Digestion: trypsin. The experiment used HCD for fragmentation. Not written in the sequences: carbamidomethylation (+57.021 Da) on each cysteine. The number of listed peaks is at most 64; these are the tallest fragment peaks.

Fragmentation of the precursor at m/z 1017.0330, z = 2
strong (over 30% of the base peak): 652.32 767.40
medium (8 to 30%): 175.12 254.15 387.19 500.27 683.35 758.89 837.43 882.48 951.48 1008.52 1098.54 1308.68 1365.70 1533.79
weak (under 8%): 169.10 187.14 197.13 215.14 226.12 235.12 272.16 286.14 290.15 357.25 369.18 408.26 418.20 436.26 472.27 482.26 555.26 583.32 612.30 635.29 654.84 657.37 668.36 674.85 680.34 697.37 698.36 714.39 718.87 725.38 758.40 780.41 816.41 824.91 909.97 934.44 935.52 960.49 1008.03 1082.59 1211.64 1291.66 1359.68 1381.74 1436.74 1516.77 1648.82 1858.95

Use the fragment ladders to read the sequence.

With a charge of 2+, the precursor at m/z 1017.0330 amounts to 2032.051 Da as a neutral molecule.

Start at 19.018 (water plus a proton) and follow the y series from the C-terminus:
y1 175.12: +156.10 = R
y2 290.15: +115.03 = D
y3 418.20: +128.05 = Q
y4 555.26: +137.06 = H
y5 652.32: +97.06 = P
y6 780.41: +128.09 = K
y7 837.43: +57.02 = G
y8 951.48: +114.05 = N
y9 1098.54: +147.06 = F
y10 1211.64: +113.10 = L/I
y11 1308.68: +97.04 = P
y12 1365.70: +57.02 = G
y13 1436.74: +71.04 = A
y14 1533.79: +97.05 = P
y15 1648.82: +115.03 = D
From the last y ion to the intact peptide (MH+): 384.24 = an unresolved gap

b ladder as read from the N-terminus, with a proton (1.007) as the base:
b2 215.14: +214.13 = a gap that could be L/I + T
b3 272.16: +57.02 = G
b5 500.27: +228.11 = a gap that could be D + L/I, or E + V, or M + P
b7 668.36: +168.09 = a gap that could be A + P
b8 725.38: +57.02 = G
b10 935.52: +210.14 = a gap that could be L/I + P
b11 1082.59: +147.07 = F
b? 1381.74: +299.15 = a gap that could be L/I + W
b? 1858.95: +477.21 = an unresolved gap
From the last b ion up to MH+ less water: 156.10 = R

The complement of y 1648.82 lies 113.09 from b 272.16: L/I

Reading, N- to C-terminus: {214.13}GLDPAGPLFNGKPHQDR (unresolved stretches are given as masses). L stands for leucine or isoleucine, which have the same mass.

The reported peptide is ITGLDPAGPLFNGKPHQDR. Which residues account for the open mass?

214.13 = IT (calculated 214.132)
Total: 2032.049 Da calculated, 2032.051 Da from the precursor.

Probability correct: 99%
Explained peaks: 169.10 -> internal PA; 175.12 -> y1; 187.14 -> a2; 197.13 -> b2-18; 215.14 -> b2; 226.12 -> internal PAG; 235.12 -> internal PH; 254.15 -> b3-18; 272.16 -> b3; 286.14 -> internal GLD; 290.15 -> y2; 387.19 -> internal TGLD; 418.20 -> y3; 436.26 -> internal PAGPL; 472.27 -> a5; 482.26 -> b5-18; 500.27 -> b5; 555.26 -> y4; 583.32 -> internal PAGPLF; 635.29 -> y5-17; 652.32 -> y5; 654.84 -> y11^2; 657.37 -> internal PLFNGK; 668.36 -> b7; 674.85 -> y12-17^2; 683.35 -> y12^2; 718.87 -> y13^2; 725.38 -> b8; 758.40 -> y14-18^2; 758.89 -> y14-17^2; 767.40 -> y14^2; 780.41 -> y6; 816.41 -> y15-17^2; 824.91 -> y15^2; 837.43 -> y7; 909.97 -> y17^2; 934.44 -> y8-17; 935.52 -> b10; 951.48 -> y8; 960.49 -> y18^2; 1008.03 -> prec-18^2; 1008.52 -> prec-17^2; 1082.59 -> b11; 1098.54 -> y9; 1211.64 -> y10; 1291.66 -> y11-17; 1308.68 -> y11; 1365.70 -> y12; 1381.74 -> b14; 1436.74 -> y13; 1516.77 -> y14-17; 1533.79 -> y14; 1648.82 -> y15; 1858.95 -> b18